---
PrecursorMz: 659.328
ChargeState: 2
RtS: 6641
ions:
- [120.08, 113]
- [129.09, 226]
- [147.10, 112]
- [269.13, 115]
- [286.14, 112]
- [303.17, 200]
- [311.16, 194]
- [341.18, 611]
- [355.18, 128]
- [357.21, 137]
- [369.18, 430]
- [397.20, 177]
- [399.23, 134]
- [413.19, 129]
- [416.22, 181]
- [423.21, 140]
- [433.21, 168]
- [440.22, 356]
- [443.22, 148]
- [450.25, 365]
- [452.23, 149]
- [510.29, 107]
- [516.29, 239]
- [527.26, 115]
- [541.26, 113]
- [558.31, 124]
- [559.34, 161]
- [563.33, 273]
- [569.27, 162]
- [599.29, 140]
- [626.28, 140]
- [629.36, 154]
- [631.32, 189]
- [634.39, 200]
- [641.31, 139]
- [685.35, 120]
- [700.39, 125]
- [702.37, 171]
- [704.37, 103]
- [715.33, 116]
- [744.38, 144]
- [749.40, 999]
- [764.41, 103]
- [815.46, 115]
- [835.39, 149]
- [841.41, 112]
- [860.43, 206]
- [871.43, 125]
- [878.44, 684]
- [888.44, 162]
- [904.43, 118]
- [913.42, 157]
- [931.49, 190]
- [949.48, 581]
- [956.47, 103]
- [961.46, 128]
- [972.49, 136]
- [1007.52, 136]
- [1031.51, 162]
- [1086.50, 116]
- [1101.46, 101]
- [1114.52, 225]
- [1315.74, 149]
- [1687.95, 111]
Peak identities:
mz,ion
749.40,y6
878.44,y7
341.18,a4
949.48,y8
369.18,b4
450.25,y3
440.22,b5
563.33,y4
860.43,y7-H2O
303.17,y2
626.28,b7
120.08,F immonium
Call: (-17.03)-QSGLAEGEIFQR (0.99)
Calculated mass: 1316.6361 Da
Share of listed intensity explained: 40%
Backbone bonds with an ion: 7 of 11
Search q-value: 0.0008
Residues whose order the peaks leave open: Q1-L4, Q11-R12

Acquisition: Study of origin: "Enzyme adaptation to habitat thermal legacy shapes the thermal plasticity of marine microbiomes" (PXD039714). Sample details: organism: marine sediment microbial community; material: marine sediment proteome. Proteins were digested with trypsin. Mass spectrometer used: TripleTOF 5600.